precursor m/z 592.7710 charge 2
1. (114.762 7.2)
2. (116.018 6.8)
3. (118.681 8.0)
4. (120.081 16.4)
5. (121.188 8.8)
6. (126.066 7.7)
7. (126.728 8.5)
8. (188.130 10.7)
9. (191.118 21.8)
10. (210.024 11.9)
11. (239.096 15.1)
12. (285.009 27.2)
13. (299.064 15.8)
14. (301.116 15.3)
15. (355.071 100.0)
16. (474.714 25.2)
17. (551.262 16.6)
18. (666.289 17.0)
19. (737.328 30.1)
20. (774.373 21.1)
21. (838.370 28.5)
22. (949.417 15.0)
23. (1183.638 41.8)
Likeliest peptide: FAQTADTM[Oxidation]QR
P(correct): 0.90
Elemental formula: C48H77N15O18S | Error: -1.5 ppm | Share of listed intensity explained: 40% | Bonds covered: 4 of 9 | Measured neutral mass: 1183.527 Da | Order not fixed by the main ion series: F1-Q3, T7-R10
Peak annotations: 551.26 is y4 | 666.29 is y5 | 737.33 is y6 | 838.37 is y7 | 774.37 is y7-64 | 949.42 is y8-17 | 474.71 is y8-18^2+ | 191.12 is a2 | 120.08 is imm(F)

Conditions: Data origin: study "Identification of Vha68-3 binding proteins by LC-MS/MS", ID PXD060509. The sample under study is from Drosophila melanogaster. The study identifies proteins that bind Vha68-3 in Drosophila S2 cells. HA-tagged Vha68-3 was expressed and immunoprecipitated with anti-HA beads, and bound proteins were identified by label-free LC-MS/MS and compared with a control immunoprecipitation. Cleavage enzyme: trypsin. Instrument: Orbitrap Fusion Lumos. Multiply charged fragments may be listed at their singly charged m/z, since the data were charge-deconvoluted.